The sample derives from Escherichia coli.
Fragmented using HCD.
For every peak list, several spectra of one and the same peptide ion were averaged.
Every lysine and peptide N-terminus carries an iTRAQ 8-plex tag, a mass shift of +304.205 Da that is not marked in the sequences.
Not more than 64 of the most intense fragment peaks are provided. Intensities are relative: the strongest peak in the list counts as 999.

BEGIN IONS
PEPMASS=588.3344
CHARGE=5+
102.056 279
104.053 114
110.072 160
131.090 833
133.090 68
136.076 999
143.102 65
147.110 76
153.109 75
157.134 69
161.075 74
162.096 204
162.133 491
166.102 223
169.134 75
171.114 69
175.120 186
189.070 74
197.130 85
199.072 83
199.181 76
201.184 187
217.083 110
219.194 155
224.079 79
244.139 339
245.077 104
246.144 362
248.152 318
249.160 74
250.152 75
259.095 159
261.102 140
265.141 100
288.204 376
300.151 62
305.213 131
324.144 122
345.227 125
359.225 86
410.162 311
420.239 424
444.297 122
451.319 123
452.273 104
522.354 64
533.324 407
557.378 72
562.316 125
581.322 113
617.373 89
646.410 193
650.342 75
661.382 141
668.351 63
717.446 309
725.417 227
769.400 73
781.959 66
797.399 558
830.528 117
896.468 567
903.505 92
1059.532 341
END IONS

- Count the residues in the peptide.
  Residue count: 21.

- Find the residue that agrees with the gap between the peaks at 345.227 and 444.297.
  Peak-to-peak difference 99.070; matches valine (V), residue mass 99.068.

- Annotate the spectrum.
  m/z 102.056: imm(E)
m/z 104.053: imm(M)
m/z 175.120: y1
m/z 305.213: tag ion
m/z 345.227: y3
m/z 420.239: b1
m/z 444.297: y4
m/z 533.324: b2
m/z 557.378: y5
m/z 617.373: y8^2
m/z 646.410: b3
m/z 717.446: b4
m/z 725.417: y10^2
m/z 781.959: y11^2
m/z 830.528: b5

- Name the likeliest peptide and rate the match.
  {"DIIAILGMDELSEEDKLVVAR": 0.99}

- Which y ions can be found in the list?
  y1, y3, y4, y5, y8, y10 and y11.